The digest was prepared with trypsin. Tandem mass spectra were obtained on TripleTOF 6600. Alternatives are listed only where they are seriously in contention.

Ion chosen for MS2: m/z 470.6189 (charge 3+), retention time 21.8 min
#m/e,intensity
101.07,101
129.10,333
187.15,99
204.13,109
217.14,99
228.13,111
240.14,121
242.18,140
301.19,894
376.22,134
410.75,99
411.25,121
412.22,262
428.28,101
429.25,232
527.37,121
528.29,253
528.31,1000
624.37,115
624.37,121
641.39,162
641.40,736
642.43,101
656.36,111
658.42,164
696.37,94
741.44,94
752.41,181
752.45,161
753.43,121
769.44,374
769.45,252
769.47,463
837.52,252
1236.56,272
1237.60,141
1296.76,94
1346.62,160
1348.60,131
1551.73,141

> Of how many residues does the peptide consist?
Residue count: 13.

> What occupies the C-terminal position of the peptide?
Lysine, K.

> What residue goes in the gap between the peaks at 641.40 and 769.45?
Delta = 128.05; match: glutamine (Q) (residue mass 128.06).

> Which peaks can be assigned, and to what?
129.10 (y1-H2O); 204.13 (y2); 301.19 (y3); 376.22 (b7-H2O++); 412.22 (y4-NH3); 429.25 (y4); 528.31 (y5); 624.37 (b6-NH3); 641.40 (b6); 769.45 (b7); 1296.76 (y12)

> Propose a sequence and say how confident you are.
LKTIANQIVQPGK, probability 99%